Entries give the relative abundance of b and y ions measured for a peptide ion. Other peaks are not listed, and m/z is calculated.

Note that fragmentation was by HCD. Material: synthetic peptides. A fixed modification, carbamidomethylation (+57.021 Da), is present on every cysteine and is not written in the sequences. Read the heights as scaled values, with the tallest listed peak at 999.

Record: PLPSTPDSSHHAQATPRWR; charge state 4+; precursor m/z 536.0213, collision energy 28
175.1190 5 y1
211.1441 254 b2
374.8687 12 y9+++
420.5550 5 y10+++
457.7514 5 y7++
478.5764 60 y12+++
493.2700 34 y8++
549.2696 262 y14+++
561.7994 62 y9++
582.9521 223 y15+++
611.9628 99 y16+++
644.3137 999 y17+++
673.8448 17 y11++
682.0084 32 y18+++
708.3563 12 b7
717.3609 88 y12++
774.8744 44 y13++
823.4008 494 y14++
873.9246 109 y15++
917.4406 140 y16++

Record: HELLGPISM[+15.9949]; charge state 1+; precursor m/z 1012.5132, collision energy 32
166.0532 70 y1
253.0853 72 y2
647.3511 999 b6
760.4352 443 b7
847.4672 91 b8

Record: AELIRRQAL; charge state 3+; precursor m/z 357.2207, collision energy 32
132.1019 307 y1
201.0870 120 b2
203.1390 47 y2
322.2036 165 y5++
370.2323 75 b6++
378.7456 866 y6++
434.2616 123 b7++
435.2876 999 y7++
487.2987 222 y4
499.8089 513 y8++
739.4573 248 b6